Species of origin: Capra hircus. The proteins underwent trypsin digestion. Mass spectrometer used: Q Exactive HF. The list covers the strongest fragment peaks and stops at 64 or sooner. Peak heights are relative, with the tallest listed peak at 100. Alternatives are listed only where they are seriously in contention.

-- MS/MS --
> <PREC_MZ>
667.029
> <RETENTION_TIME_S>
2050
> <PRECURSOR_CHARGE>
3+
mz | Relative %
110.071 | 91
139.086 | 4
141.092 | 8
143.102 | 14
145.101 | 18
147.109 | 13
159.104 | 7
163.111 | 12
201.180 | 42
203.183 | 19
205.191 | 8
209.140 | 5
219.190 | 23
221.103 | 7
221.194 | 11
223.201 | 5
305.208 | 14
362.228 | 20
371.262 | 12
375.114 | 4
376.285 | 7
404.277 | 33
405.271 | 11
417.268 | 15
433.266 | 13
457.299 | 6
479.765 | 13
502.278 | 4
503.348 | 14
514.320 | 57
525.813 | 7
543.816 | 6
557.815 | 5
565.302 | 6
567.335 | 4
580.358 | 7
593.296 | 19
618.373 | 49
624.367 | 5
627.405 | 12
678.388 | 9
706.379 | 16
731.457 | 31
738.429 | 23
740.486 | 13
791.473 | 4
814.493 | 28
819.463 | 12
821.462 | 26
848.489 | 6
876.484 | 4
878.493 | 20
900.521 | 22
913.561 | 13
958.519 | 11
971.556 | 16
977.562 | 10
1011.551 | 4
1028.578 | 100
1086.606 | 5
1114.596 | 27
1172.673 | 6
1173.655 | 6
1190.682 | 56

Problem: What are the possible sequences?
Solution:
- (itraq8)-VVDLM(ox)VHM(ox)ASK(itraq8)E (0.99)

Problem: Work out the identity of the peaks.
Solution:
580.358	y_2
738.429	y_4
404.277	b_1
503.348	b_2
618.373	b_3
731.457	b_4
878.493	b_5
977.562	b_6
557.815	b_7 2+
821.462	y_5-CH4SO
958.519	y_6-CH4SO
814.493	b_5-CH4SO
913.561	b_6-CH4SO
376.285	a_1
110.071	imm(H)